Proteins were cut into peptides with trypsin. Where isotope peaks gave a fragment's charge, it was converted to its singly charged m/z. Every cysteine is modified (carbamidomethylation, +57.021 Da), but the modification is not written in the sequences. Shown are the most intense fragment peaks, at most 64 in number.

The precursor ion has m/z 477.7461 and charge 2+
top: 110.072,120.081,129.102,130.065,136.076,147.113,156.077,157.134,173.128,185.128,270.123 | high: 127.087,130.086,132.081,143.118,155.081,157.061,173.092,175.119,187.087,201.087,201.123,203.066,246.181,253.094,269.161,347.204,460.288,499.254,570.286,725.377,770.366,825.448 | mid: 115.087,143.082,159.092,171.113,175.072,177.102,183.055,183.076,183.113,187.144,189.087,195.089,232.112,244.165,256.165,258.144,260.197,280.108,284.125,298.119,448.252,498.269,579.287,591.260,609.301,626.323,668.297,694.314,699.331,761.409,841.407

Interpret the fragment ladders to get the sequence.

The precursor ion at m/z 477.7461 carries charge 2+, so its neutral mass is 953.478 Da.

Take water plus a proton (19.018) as the start and read the y series from the C-terminus:
y1 156.077: +137.059 = H
y2 269.161: +113.084 = L/I
y4 499.254: +230.093 = a gap that may be E + T, or M + V (this step gives no order)
y5 570.286: +71.032 = A
y6 699.331: +129.045 = E
y7 770.366: +71.035 = A
y8 841.407: +71.041 = A
Last y -> MH+ (whole peptide): 113.08 = L/I

b fragments, read from the N-terminus, starting with one proton (1.007):
b2 185.128: +184.121 = a gap that may be A + L/I (this step gives no order)
b3 256.165: +71.037 = A

Putting the steps together: LAAEA<230.093>LH. This is not a full sequence. Any L could be I.

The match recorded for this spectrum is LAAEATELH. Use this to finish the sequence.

TE weighs 230.090, for the gap of 230.093.
Calculated mass 953.482 Da; observed 953.478 Da.

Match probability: 0.99
Peak labels: 110.072 immonium H; 156.077 y1; 157.134 a2; 185.128 b2; 256.165 b3; 269.161 y2; 499.254 y4; 570.286 y5; 699.331 y6; 770.366 y7; 841.407 y8